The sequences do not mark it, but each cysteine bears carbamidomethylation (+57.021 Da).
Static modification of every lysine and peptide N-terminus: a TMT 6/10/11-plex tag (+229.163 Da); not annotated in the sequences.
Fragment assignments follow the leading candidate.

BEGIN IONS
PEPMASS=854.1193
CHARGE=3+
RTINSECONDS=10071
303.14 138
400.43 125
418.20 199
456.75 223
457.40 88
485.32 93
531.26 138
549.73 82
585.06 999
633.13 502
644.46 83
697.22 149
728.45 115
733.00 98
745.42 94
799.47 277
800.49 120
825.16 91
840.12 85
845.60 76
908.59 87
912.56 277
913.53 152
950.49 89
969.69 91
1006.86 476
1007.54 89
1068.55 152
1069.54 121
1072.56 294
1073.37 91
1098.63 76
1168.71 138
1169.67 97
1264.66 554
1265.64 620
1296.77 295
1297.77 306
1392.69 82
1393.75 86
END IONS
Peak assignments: y2 +QR at 303.14, y3 +D at 418.20, y4 +L at 531.26, y5 +L at 644.46, y6 +T at 745.42, y8 +CY at 1068.55, y10 +PV at 1264.66, y10 2+ at 633.13, y11 +Q at 1392.69, y14 2+ +GQA at 825.16, b5 at 728.45, b6 +A at 799.47, b6 2+ at 400.43, b7 +L at 912.56, b7 2+ at 456.75, b8 +G at 969.69, b8 2+ at 485.32, b10 +QA at 1168.71, b10 2+ at 585.06, b11 +Q at 1296.77, b12 +P at 1393.75, b18 2+ at 1072.56, b17-H2O 2+ at 1006.86, y11 2+ or b12 2+ at 697.22, y7 or b15 2+ at 908.59, b6 isotope at 800.49, b7 isotope at 913.53, y8 isotope at 1069.54, b10 isotope at 1169.67
Peptide call: GQALEALGQAQPVCYTLLDQR (confidence 99%)
Formula: C108[13C]4H183N30[15N]O35S; Calculated mass: 2559.3318 Da; Mass error: +1.7 ppm; Share of listed intensity explained: 79%; Backbone bonds with an ion: 13 of 20; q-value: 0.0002; Neutral mass: 2559.336 Da; Residues the ladder does not order: G1-E5, Q9-A10, C14-Y15, Q20-R21

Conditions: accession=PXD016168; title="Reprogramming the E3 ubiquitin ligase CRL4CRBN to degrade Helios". This sample is of Homo sapiens origin. Sample conditions: run type: fraction series; strain: Jurkat; material: cells; health: T-cell acute lymphoblastic leukemia cell line; time: 4 hours; tmt channels: vehicle (DMSO) x3, ALV1 1 µM, ALV2 1 µM; fraction: 7. The protease here was trypsin. The measurements used Orbitrap Fusion Lumos as the mass spectrometer and CID for fragmentation. Fragment tolerance: 0.5 m/z.